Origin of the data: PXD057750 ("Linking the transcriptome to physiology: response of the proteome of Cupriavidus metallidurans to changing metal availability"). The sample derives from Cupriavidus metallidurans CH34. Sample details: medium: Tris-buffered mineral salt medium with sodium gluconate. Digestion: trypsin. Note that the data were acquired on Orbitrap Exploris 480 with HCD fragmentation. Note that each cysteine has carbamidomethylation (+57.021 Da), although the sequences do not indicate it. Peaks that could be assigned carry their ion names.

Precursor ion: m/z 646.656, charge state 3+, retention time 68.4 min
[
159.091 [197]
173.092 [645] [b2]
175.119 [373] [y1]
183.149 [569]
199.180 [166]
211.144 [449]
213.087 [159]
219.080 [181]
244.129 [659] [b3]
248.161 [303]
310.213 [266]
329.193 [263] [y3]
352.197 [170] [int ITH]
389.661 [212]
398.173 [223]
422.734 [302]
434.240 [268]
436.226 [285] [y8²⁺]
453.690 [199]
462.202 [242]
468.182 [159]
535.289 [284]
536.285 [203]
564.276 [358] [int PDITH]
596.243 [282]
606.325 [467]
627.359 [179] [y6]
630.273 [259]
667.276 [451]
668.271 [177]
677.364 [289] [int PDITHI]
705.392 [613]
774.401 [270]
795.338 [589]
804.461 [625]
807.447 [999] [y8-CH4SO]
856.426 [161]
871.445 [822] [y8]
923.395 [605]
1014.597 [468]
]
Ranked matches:
1. TAAM[Oxidation]PDITHIPM[Oxidation]GQIPGR	fairly confident
Calculated mass: 1936.9499 Da
Matched intensity: 35%
Bonds covered: 6 of 17
Protein match: Rhodanese-related sulfurtransferase (pspE2, Q1LJU3)
Protein positions: 34-51
Order taken from the database: T1-A2, M4-I10, P11-M12, G13-I15, P16-G17
Apparently also in the isolation window: NTDHQAQQPLVVATWTK (3+), giving y2 248.161, y3 434.240, b4 468.182, y4 535.289, b5 596.243, y5 606.325, b6 667.276, y6 705.392, b7 795.338, y7 804.461, b8 923.395, y9 1014.597